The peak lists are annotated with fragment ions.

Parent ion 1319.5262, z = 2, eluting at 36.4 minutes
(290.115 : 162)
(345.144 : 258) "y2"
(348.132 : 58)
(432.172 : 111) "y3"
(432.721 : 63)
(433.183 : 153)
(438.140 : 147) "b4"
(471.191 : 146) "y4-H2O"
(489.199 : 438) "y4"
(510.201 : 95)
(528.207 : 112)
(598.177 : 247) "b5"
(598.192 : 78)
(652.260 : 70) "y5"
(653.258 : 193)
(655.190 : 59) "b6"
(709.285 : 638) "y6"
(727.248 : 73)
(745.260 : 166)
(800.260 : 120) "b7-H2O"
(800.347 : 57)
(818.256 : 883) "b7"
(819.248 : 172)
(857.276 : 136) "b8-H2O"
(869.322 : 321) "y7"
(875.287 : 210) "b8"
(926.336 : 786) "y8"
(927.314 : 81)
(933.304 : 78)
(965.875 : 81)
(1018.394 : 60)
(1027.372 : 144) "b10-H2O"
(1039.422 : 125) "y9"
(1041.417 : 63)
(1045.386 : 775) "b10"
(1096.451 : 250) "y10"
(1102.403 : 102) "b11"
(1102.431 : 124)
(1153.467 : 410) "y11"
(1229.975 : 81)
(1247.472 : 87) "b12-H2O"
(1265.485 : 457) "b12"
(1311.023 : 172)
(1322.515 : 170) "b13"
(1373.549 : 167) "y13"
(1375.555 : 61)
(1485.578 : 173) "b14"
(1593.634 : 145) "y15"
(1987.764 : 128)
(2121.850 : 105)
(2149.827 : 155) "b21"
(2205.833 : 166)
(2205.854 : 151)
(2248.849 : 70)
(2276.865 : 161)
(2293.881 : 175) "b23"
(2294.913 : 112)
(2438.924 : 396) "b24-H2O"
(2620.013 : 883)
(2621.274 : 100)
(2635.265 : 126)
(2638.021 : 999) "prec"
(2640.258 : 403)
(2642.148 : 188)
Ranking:
- GYGC[Carbamidomethyl]C[Carbamidomethyl]GYGGLGYGYGGLGC[Carbamidomethyl]GYGSYY	0.99
Elemental formula: C117H152N28O37S3
Calculated mass: 2637.0035 Da
Precursor mass error: +13.0 ppm
Bonds covered: 19 of 24
Measured neutral mass: 2637.038 Da
Cleavage: one end was not made by the enzyme
Residues whose order the peaks leave open: G1-C4, G9-L10

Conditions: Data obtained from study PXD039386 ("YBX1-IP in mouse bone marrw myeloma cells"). Source species: Mus musculus. Sample details: material: bone marrow myeloma cells; treatment: immunoprecipitation with anti-YBX1 antibody; extract: YBX1 immunoprecipitate, in-gel trypsin digest. Proteolytic enzyme: trypsin. Acquisition: CID on Q Exactive HF.